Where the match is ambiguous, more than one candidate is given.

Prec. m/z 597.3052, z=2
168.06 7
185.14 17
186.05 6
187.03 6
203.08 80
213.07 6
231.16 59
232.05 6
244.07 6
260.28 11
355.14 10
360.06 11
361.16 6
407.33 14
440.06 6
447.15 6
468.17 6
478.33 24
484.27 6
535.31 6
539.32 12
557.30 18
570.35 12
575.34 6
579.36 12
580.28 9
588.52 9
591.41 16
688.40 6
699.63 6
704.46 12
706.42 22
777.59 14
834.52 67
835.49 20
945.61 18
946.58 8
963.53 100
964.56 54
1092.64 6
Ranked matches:
1. TEEGADLAFLK 0.99
Mods: none
Chemical formula: C53H84N12O19
Monoisotopic mass: 1192.5976 Da
Bonds covered: 9 of 10
Order not fixed by the main ion series: L10-K11
Peak annotations: a(2) 203.08, b(2)-H2O 213.07, b(2) 231.16, y(2) 260.28, b(3) 360.06, y(3) 407.33, y(4) 478.33, a(6) 575.34, prec-H2O(2+) 588.52, y(5) 591.41, y(6) 706.42, y(7) 777.59, y(8) 834.52, y(8) iso1 835.49, y(9)-H2O 945.61, y(9)-H2O iso1 946.58, y(9) 963.53, y(9) iso1 964.56, y(10) 1092.64

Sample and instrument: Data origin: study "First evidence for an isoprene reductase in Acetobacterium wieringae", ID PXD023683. Conditions of this sample: organism: enrichment culture (Acetobacterium wieringae and Comamonas sp.); material: cells; medium: H2/bicarbonate minimal medium; treatment: isoprene; time: 10 days. Peptides were produced with trypsin as the protease. Instrument: Orbitrap Fusion Lumos (fragmentation by HCD). Expect fragment mass errors of up to 0.5 m/z.